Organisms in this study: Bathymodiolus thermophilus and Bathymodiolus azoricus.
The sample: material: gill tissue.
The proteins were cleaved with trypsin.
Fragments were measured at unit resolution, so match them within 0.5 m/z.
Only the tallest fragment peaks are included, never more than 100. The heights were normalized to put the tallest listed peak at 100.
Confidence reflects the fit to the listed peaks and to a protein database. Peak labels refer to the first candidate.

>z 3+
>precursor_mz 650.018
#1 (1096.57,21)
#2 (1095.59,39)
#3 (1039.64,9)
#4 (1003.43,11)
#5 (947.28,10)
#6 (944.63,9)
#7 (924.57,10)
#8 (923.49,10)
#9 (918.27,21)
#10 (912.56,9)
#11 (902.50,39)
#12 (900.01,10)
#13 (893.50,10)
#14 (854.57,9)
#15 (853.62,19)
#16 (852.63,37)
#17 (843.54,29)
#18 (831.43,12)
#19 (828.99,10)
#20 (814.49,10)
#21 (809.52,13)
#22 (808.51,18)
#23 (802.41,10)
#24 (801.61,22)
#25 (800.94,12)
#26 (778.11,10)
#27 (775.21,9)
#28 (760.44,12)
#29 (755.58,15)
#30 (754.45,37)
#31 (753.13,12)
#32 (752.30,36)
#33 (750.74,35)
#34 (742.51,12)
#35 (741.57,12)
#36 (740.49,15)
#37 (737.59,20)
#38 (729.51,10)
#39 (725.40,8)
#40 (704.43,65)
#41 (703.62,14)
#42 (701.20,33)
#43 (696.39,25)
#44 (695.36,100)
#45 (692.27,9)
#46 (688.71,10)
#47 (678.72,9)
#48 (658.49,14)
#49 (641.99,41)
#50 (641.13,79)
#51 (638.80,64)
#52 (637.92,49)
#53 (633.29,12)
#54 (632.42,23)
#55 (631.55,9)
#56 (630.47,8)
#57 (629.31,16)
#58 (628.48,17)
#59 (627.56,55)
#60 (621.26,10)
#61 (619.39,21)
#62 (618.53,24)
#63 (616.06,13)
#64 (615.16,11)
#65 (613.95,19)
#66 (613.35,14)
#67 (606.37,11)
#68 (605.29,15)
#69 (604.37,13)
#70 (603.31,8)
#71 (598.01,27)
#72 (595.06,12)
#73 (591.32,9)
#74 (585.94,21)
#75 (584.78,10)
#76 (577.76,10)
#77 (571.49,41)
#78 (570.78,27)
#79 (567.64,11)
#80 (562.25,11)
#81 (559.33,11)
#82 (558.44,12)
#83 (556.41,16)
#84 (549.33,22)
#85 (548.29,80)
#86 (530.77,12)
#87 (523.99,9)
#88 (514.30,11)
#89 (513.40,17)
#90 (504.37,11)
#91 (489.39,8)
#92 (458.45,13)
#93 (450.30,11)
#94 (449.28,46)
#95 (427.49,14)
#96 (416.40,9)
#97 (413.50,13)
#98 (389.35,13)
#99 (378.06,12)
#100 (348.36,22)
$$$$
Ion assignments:
- 449.28: y4
- 450.30: y4 isotope
- 513.40: b10²⁺ or b5
- 548.29: y5
- 549.33: y5 isotope
- 570.78: b11²⁺
- 598.01: y11²⁺
- 627.56: b12²⁺
- 695.36: y6
- 696.39: y6 isotope
- 701.20: b13²⁺
- 750.74: b14²⁺
- 754.45: b7
- 755.58: b7 isotope
- 800.94: b15²⁺
- 808.51: y7
- 918.27: y17²⁺
- 923.49: y8
- 1095.59: y10
- 1096.57: y10 isotope
Hits:
1. IGDKVQLVGDDLFVTNSK | firm
PTMs: none | Formula: C86H142N22O29 | Explained intensity: 32% | Bonds covered: 9 of 17 | Order not fixed by the main ion series: G2-L7, G9-D10, N16-K18